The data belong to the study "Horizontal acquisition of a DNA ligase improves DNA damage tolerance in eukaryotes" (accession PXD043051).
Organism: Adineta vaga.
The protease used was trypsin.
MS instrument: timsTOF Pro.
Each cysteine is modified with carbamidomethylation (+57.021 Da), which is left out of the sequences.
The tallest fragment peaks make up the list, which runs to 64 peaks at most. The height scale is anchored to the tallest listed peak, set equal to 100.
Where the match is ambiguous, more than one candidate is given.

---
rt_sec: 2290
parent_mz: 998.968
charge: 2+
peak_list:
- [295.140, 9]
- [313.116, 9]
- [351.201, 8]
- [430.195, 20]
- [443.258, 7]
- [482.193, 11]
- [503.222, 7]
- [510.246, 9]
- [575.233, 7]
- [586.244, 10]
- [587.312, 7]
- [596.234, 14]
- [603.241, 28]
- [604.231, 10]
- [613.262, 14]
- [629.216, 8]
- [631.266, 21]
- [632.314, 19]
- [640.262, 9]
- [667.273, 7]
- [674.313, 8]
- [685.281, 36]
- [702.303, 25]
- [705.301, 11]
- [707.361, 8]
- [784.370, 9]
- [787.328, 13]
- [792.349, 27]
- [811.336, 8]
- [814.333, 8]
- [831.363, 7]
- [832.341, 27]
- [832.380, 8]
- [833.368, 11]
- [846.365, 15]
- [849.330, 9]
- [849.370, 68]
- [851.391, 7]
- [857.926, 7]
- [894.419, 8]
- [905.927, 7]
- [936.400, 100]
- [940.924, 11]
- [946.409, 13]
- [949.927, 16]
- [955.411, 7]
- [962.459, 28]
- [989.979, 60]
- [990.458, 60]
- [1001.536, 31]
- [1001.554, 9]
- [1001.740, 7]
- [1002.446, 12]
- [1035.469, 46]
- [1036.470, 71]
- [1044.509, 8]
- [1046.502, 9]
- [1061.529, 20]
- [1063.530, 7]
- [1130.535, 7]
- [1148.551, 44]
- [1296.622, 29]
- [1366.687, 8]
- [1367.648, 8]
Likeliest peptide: ASDQSNVFLVSGCSGHGFK 99%
PTMs: only the fixed ones | Chemical formula: C85H129N25O29S | Calculated mass: 1995.9109 Da | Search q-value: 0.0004 | Observed mass: 1995.921 Da
Annotation: 351.201 is y3, 603.241 is b6, 632.314 is y6, 674.313 is a7, 685.281 is b7-NH3, 702.303 is b7, 792.349 is y7, 831.363 is b8-H2O, 832.341 is b8-NH3, 849.370 is b8, 936.400 is y9, 962.459 is b9, 990.458 is parent-NH3(2+), 1035.469 is y10, 1044.509 is b10-NH3, 1061.529 is b10, 1130.535 is b11-H2O, 1148.551 is b11